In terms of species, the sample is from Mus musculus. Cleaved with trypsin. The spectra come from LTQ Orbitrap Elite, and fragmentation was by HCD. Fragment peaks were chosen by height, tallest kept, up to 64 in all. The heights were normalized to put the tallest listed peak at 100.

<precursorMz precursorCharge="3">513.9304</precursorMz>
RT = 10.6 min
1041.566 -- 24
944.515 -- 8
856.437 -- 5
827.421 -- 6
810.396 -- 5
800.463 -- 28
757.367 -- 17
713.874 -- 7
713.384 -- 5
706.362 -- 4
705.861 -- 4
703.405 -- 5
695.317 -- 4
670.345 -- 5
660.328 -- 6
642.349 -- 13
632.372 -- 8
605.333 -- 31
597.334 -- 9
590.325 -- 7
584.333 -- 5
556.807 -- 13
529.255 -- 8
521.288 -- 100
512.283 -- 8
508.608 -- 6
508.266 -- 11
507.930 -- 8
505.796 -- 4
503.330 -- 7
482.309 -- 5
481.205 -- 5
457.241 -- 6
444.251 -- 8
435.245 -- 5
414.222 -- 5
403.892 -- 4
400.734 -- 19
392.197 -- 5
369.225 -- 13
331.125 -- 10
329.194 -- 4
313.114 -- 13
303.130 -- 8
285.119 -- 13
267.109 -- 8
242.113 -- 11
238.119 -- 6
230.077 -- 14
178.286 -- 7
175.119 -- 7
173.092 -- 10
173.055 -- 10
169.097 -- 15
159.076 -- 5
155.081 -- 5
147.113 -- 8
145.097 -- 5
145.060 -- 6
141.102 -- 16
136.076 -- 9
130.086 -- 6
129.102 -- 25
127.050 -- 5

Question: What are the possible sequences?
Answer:
* N[Deamidated]GGTPAPGSPAESLRK (confidence 98%)

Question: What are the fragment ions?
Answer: 521.288 y10(2+), 605.333 y12(2+), 800.463 y7, 129.102 y1-H2O, 1041.566 y10, 400.734 y7(2+), 141.102 internal PA-CO, 169.097 internal PA, 230.077 b3, 313.114 b4-H2O, 556.807 y11(2+), 508.266 prec-H2O(3+) M+1, 242.113 internal PGS, 173.055 b2, 331.125 b4, 303.130 a4, 632.372 y5, 512.283 y10-H2O(2+), 147.113 y1, 944.515 y9, 444.251 y8(2+), 507.930 prec-H2O(3+), 503.330 y4, 145.060 a2, 130.086 y1-NH3, 159.076 internal GT, 435.245 y8-H2O(2+), 703.405 y6, 155.081 internal PG, 481.205 b6-H2O

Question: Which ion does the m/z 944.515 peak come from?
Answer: Ion: y9. m/z: 944.515. Corresponds to the last 9 residues (GSPAESLRK), charge 1+.